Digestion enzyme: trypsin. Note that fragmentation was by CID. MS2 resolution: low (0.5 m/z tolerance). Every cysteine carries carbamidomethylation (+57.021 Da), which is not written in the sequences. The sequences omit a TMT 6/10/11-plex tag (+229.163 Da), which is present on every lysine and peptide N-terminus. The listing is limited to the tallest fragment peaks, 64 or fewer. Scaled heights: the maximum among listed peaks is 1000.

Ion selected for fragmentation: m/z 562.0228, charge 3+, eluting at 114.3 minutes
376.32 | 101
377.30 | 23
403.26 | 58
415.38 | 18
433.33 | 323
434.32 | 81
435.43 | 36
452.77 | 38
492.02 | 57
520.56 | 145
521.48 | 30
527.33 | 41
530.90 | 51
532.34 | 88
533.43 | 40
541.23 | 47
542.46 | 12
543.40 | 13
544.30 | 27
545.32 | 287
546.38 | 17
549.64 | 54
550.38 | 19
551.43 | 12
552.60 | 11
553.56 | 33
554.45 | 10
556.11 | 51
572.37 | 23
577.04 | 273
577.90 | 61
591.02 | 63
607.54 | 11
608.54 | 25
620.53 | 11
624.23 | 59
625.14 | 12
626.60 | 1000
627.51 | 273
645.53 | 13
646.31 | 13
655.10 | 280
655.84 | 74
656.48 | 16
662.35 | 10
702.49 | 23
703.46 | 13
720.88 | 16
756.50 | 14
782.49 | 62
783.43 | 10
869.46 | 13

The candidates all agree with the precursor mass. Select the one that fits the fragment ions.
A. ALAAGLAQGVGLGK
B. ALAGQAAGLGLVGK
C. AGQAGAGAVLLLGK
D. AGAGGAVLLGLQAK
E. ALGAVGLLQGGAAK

B
b and y ions that find a matching peak: 5 for A, 7 for B, 3 for C, 2 for D and 3 for E.

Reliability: almost certain, 99%
Ion assignments: 626.60 = b12^2, 433.33 = y2, 655.10 = b13^2, 577.04 = b11^2, 520.56 = b10^2, 376.32 = y1, 532.34 = y3, 434.32 = y2+i, 492.02 = b9^2, 533.43 = y3+i, 702.49 = y5, 377.30 = y1+i, 703.46 = y5+i